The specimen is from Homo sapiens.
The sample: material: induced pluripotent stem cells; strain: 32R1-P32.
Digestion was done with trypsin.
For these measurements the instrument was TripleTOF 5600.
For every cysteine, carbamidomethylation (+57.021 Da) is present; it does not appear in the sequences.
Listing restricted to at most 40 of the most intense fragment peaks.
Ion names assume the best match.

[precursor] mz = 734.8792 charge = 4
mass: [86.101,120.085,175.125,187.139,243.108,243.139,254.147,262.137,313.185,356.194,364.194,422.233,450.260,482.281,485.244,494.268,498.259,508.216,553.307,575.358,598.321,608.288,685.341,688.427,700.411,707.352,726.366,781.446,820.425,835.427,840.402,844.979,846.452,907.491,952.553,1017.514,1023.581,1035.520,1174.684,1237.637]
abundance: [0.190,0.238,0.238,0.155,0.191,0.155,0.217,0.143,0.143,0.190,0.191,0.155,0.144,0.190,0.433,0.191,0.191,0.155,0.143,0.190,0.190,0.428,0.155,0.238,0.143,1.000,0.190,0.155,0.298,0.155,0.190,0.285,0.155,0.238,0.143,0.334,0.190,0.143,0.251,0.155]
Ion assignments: 254.147: b3-H2O, 608.288: y5, 707.352: y6, 820.425: y7, 1017.514: y9-H2O, 1035.520: y9
Shortlist: {"VATLTSQLSANANLVAAFEQSLVNMTSR": "60%"}